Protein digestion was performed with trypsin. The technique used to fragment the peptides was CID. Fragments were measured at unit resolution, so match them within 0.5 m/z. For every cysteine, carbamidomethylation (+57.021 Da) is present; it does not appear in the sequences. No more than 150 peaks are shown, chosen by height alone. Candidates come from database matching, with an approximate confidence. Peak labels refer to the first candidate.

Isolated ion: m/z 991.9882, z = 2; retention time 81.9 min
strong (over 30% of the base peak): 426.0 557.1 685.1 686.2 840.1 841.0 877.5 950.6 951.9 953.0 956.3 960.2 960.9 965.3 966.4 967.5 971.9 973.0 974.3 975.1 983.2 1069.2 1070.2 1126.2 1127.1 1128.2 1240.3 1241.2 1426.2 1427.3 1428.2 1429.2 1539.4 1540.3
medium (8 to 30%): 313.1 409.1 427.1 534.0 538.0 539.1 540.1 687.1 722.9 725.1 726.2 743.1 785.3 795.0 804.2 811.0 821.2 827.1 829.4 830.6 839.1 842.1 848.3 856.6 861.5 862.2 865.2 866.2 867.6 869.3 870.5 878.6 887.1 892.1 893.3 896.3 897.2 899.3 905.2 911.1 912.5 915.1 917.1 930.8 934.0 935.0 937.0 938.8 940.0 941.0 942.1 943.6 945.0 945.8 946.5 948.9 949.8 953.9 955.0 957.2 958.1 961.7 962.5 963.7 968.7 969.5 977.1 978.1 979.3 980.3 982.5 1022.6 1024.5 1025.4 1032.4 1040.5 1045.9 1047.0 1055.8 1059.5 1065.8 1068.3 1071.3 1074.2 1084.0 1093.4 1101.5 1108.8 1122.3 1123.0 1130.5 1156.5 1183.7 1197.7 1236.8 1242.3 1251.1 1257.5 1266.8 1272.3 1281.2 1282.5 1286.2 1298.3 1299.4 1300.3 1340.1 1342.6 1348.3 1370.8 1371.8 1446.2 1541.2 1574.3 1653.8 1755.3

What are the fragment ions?
y3 (409.1), y4 (538.0), y5 (685.1), y9 (1069.2), y10 (1126.2), y11 (1240.3), y12 (1426.2), y13 (1539.4), y15 2+ (877.5), b5 (557.1), b6 (743.1), b12 (1298.3), b4-H2O (426.0), b5-H2O (539.1), b6-H2O (725.1), b7-H2O (839.1), b7-NH3 (840.1), b8-H2O (896.3), y5 13C (686.2), y9 13C (1070.2), y11 13C (1241.2)

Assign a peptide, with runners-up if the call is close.
TQTIIWNGPMGVFEFDK - 0.99